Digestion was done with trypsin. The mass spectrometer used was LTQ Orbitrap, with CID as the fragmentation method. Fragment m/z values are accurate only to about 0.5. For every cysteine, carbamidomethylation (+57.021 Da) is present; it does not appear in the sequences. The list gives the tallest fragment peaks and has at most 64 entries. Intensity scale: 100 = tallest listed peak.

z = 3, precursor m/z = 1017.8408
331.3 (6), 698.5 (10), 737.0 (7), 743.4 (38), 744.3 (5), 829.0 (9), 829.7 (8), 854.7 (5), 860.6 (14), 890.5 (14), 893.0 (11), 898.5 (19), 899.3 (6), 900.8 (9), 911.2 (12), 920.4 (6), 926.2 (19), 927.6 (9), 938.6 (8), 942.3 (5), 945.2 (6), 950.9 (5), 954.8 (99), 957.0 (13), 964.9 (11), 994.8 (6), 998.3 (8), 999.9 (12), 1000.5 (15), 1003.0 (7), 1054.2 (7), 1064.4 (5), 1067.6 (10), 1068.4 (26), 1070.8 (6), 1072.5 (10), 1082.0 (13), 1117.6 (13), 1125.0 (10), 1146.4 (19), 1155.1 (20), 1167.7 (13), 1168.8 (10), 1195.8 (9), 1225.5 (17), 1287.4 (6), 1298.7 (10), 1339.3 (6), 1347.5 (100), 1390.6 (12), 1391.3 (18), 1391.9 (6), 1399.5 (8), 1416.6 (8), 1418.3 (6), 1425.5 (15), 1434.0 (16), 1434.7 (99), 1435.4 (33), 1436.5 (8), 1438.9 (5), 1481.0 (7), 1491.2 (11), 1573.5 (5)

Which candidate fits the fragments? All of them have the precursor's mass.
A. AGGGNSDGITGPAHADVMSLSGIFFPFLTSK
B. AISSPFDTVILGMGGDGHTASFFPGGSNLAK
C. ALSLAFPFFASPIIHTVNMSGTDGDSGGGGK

Answer B: AISSPFDTVILGMGGDGHTASFFPGGSNLAK. b and y ions with a match: 2 for A, 19 for B and 9 for C.

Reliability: 99%
Matched peaks:
- y27++, 1347.5
- y20++, 954.8
- y8, 743.4
- b23++, 1155.1
- y19++, 926.2
- y25++, 1225.5
- y14 or y29++, 1434.0
- y29-H2O++, 1425.5
- y18++, 860.6
- y9, 890.5
- b22++, 1082.0
- y24++, 1167.7
- y28++, 1390.6
- b20++, 964.9
- y30++, 1491.2
- b22-H2O++, 1072.5
- y22++, 1067.6
- y26++, 1298.7
- y28+++, 927.6
- y12, 1195.8
- y14-NH3, 1416.6
- y15-H2O++, 737.0
- y3, 331.3
- y8 isotope, 744.3